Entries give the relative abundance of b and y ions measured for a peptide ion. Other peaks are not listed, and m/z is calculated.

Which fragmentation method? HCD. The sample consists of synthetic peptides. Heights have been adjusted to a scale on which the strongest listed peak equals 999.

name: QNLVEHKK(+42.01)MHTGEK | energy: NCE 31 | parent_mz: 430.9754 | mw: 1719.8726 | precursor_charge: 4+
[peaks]
pic 147.1128 / 889 (y1)
pic 276.1554 / 230 (y2)
pic 286.1454 / 130 (y5^2+)
pic 333.1768 / 350 (y3)
pic 334.1797 / 80 (y8^3+)
pic 379.8660 / 999 (y9^3+)
pic 422.8802 / 110 (y10^3+)
pic 425.2325 / 130 (b7^2+)
pic 434.2245 / 799 (y4)
pic 436.7184 / 310 (y7^2+)
pic 455.9030 / 819 (y11^3+)
pic 493.5977 / 340 (y12^3+)
pic 500.7658 / 480 (y8^2+)
pic 525.5963 / 220 (b13^3+)
pic 569.2953 / 969 (y9^2+)
pic 571.2834 / 310 (y5)
pic 633.8166 / 559 (y10^2+)
pic 683.3508 / 609 (y11^2+)
pic 702.3239 / 230 (y6)
pic 872.4294 / 380 (y7)
pic 1000.5244 / 110 (y8)
END

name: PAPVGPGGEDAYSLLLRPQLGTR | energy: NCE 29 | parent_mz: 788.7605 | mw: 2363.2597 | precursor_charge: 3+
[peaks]
pic 169.0972 / 146 (b2)
pic 175.1190 / 12 (y1)
pic 266.1499 / 61 (b3)
pic 365.2183 / 73 (b4)
pic 422.2398 / 98 (b5)
pic 671.3835 / 24 (y6)
pic 708.9197 / 37 (y12^2+)
pic 744.4383 / 158 (y13^2+)
pic 801.9517 / 85 (y14^2+)
pic 866.4730 / 24 (y15^2+)
pic 894.9838 / 61 (y16^2+)
pic 895.9754 / 37 (b18^2+)
pic 923.4945 / 146 (y17^2+)
pic 972.0209 / 560 (y18^2+)
pic 1000.5316 / 999 (y19^2+)
pic 1050.0658 / 183 (y20^2+)
pic 1098.5922 / 268 (y21^2+)
pic 1134.1107 / 24 (y22^2+)
END

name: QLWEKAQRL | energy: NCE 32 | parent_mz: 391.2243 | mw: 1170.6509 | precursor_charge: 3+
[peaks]
pic 132.1019 / 50 (y1)
pic 242.1499 / 20 (b2)
pic 244.1530 / 10 (y4^2+)
pic 288.2030 / 90 (y2)
pic 308.2005 / 120 (y5^2+)
pic 372.7218 / 50 (y6^2+)
pic 416.2616 / 320 (y3)
pic 465.7614 / 130 (y7^2+)
pic 487.2987 / 999 (y4)
pic 520.7855 / 20 (b8^2+)
pic 615.3937 / 420 (y5)
pic 744.4363 / 290 (y6)
pic 930.5156 / 20 (y7)
END

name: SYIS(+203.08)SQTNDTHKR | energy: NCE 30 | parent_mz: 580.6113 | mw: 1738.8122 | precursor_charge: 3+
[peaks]
pic 175.1190 / 318 (y1)
pic 251.1026 / 999 (b2)
pic 303.2139 / 114 (y2)
pic 364.1867 / 386 (b3)
pic 440.2728 / 114 (y3)
pic 500.2520 / 45 (y8^2+)
pic 541.3205 / 250 (y4)
pic 543.7679 / 295 (y9^2+)
pic 656.3475 / 114 (y5)
pic 770.3904 / 295 (y6)
pic 871.4380 / 545 (y7)
pic 999.4966 / 295 (y8)
pic 1086.5287 / 522 (y9)
END